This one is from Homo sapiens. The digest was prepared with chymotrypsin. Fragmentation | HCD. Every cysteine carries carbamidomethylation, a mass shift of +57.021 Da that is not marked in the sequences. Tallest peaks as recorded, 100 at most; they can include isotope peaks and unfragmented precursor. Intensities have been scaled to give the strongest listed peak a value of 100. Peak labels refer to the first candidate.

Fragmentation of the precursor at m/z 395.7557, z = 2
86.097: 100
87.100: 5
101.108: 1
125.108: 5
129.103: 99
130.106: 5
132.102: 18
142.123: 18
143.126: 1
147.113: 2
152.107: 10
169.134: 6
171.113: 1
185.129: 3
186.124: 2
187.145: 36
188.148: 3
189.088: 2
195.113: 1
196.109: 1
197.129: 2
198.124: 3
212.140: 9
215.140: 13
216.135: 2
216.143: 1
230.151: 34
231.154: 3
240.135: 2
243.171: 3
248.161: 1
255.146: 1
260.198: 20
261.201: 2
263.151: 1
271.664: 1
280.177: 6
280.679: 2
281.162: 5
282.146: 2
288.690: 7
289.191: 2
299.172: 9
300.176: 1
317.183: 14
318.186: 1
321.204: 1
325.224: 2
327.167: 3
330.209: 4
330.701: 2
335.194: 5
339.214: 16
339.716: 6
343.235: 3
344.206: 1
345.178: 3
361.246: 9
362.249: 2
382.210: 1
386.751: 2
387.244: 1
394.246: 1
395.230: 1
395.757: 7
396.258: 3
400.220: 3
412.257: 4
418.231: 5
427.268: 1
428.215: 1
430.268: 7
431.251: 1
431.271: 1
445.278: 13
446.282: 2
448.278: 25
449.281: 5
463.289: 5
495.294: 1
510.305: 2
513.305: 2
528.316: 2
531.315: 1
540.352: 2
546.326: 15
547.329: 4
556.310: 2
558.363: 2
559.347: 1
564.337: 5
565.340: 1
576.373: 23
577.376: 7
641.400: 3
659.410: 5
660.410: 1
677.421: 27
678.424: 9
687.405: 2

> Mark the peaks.
86.097 is immonium L/I, 87.100 is immonium L/I iso1, 101.108 is immonium K, 132.102 is y1, 187.145 is a2, 188.148 is a2 iso1, 189.088 is internal-ST, 197.129 is b2-H2O, 198.124 is internal-KS-H2O, 212.140 is internal-TK-H2O, 215.140 is b2, 216.135 is internal-KS, 216.143 is b2 iso1, 230.151 is internal-TK, 231.154 is internal-TK iso1, 243.171 is y2-NH3, 260.198 is y2, 261.201 is y2 iso1, 280.177 is y5-NH3²⁺, 280.679 is y5-NH3²⁺ iso1, 288.690 is y5²⁺, 289.191 is y5²⁺ iso1, 299.172 is internal-TKS-H2O, 300.176 is internal-TKS-H2O iso1, 317.183 is internal-TKS, 318.186 is internal-TKS iso1, 321.204 is b6-H2O²⁺, 325.224 is b3-H2O, 330.209 is b6²⁺, 330.701 is y6-NH3²⁺, 339.214 is y6²⁺, 339.716 is y6²⁺ iso1, 343.235 is b3, 361.246 is y3, 362.249 is y3 iso1, 386.751 is precursor-H2O²⁺, 387.244 is precursor-NH3²⁺, 395.757 is precursor²⁺, 396.258 is precursor²⁺ iso1, 412.257 is b4-H2O, 418.231 is internal-TKST, 430.268 is b4, 431.251 is y4-NH3, 431.271 is b4 iso1, 445.278 is internal-KSTK, 446.282 is internal-KSTK iso1, 448.278 is y4, 449.281 is y4 iso1, 513.305 is b5-H2O, 531.315 is b5, 558.363 is y5-H2O, 559.347 is y5-NH3, 576.373 is y5, 577.376 is y5 iso1, 641.400 is b6-H2O, 659.410 is b6, 660.410 is b6 iso1, 677.421 is y6, 678.424 is y6 iso1

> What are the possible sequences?
LTKSTKL (very strong)

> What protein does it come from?
Immunoglobulin heavy constant mu (IGHM, P01871), residues 236 to 242 (other genes whose proteins hold it: 1).